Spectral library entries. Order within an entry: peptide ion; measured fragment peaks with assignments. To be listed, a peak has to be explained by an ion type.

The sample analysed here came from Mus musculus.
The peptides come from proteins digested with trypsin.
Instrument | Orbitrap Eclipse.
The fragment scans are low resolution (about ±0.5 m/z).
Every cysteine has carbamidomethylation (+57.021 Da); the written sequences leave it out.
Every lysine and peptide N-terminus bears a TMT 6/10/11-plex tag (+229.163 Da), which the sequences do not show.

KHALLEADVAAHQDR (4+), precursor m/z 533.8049
278.37 <142> "y4++"; 290.25 <25> "y2"; 294.48 <46> "b1++"; 313.91 <57> "y5++"; 349.21 <101> "y6++"; 363.03 <138> "b2++"
398.59 <339> "b3++ or y7++"; 401.27 <26> "y3-NH3"; 418.30 <121> "y3"; 419.27 <29> "y3 M+1"; 455.13 <386> "b4++"; 511.69 <229> "b5++"
555.35 <148> "y4"; 576.24 <271> "b6++"; 626.34 <157> "y5"; 669.32 <1000> "y12++ or b8++"; 697.37 <138> "y6"; 698.49 <79> "y6 M+1"
796.41 <35> "y7"; 797.49 <21> "y7 M+1"; 911.40 <26> "y8"; 982.45 <16> "y9"; 983.49 <12> "y9 M+1"; 1111.54 <13> "y10"
1112.49 <11> "y10 M+1"
Reliability: confident

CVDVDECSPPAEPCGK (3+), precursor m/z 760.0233
345.77 <228> "y4++"; 362.23 <51> "a1"; 376.29 <128> "y1"; 390.26 <172> "b1"; 433.37 <325> "y2"; 434.48 <42> "y2 M+1"
489.34 <151> "b2"; 490.32 <59> "b2 M+1"; 494.38 <78> "y7++"; 542.90 <450> "y8++"; 593.36 <248> "y3"; 594.40 <43> "y3 M+1"
604.32 <681> "b3"; 605.42 <136> "b3 M+1"; 690.43 <1000> "y4"; 691.59 <302> "y4 M+1"; 703.42 <274> "b4"; 704.49 <53> "b4 M+1"
801.37 <103> "y5-H2O or b5-NH3"; 818.40 <639> "b5"; 890.47 <97> "y6"; 947.42 <300> "b6"; 948.41 <93> "b6 M+1"; 987.58 <229> "y7"
988.49 <61> "y7 M+1"; 1079.52 <208> "a7"; 1084.56 <125> "y8"; 1085.48 <73> "y8 M+1"; 1107.46 <200> "b7"; 1108.29 <73> "b7 M+1"
1176.54 <153> "b8-H2O"; 1177.40 <47> "b8-H2O M+1"; 1194.44 <135> "b8"; 1195.57 <65> "b8 M+1"
Reliability: confident